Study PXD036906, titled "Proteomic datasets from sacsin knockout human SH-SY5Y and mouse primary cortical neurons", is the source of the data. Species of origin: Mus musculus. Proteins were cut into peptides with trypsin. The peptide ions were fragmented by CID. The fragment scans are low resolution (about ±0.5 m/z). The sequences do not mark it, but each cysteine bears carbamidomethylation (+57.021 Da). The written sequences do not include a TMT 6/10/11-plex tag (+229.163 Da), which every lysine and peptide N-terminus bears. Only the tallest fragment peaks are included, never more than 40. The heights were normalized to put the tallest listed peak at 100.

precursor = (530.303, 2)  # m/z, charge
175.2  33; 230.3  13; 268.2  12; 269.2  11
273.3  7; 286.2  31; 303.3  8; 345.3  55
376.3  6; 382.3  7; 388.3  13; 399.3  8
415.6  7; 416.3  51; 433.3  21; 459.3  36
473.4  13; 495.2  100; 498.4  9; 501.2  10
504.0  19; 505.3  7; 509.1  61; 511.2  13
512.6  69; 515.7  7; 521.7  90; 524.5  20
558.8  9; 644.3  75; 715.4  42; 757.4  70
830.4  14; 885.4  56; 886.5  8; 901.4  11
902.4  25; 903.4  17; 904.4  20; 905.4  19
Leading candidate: DADLLQR
Probability: 90%
Molecular formula: C42[13C]4H79N12[15N]O15
Theoretical neutral mass: 1058.5923 Da
Share of listed intensity explained: 46%
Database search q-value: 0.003
Precursor neutral mass: 1058.591 Da
Residues whose order the peaks leave open: A2-L5
Peaks accounted for: 175.2 y1 | 303.3 y2 | 345.3 b1 | 388.3 a2 | 399.3 y3-17 | 416.3 y3 or b2 | 521.7 prec-18^2 | 644.3 y5 or b4 | 715.4 y6 | 757.4 b5 | 885.4 b6 | 886.5 b6 isotope